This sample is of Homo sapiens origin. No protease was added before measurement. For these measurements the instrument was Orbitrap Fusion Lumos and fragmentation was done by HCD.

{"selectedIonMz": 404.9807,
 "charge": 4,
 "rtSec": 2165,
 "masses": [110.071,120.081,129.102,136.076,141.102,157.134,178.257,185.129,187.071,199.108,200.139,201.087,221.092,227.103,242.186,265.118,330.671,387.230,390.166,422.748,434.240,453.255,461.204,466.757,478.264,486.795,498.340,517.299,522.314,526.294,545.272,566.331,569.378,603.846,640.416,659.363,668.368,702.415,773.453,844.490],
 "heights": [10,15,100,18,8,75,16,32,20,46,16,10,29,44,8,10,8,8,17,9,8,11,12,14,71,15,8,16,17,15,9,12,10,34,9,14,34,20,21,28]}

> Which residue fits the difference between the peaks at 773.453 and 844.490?
The residue mass of alanine (A) is 71.037, which matches the gap of 71.037.

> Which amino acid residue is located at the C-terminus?
Glycine, G.

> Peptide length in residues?
It contains 16 residues.

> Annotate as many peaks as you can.
157.134  a2
478.264  y14^3+
199.108  PE-28 internal
227.103  PE internal
668.368  y13^2+
603.846  y12^2+
185.129  b2
844.490  y9
773.453  y8
702.415  y7
187.071  y2-18
136.076  Y immonium
390.166  PEY internal
522.314  y11^2+
517.299  y5
200.139  AK internal
486.795  y10^2+
659.363  y13-18^2+
461.204  APEY internal
201.087  AE internal
422.748  y9^2+
242.186  KL internal
434.240  YAKA internal
387.230  y8^2+

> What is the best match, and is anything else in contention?
LAPEYAKAAGKLKAEG, 0.99

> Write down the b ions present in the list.
b2.

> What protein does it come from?
Protein disulfide-isomerase (P4HB, P07237), residues 59 to 74.

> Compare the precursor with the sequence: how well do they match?
The m/z should be 404.9806 in theory, so the error is +0.2 ppm.

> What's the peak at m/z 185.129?
The identity of the m/z 185.129 peak is b2: the first 2 residues (LA), charge 1+.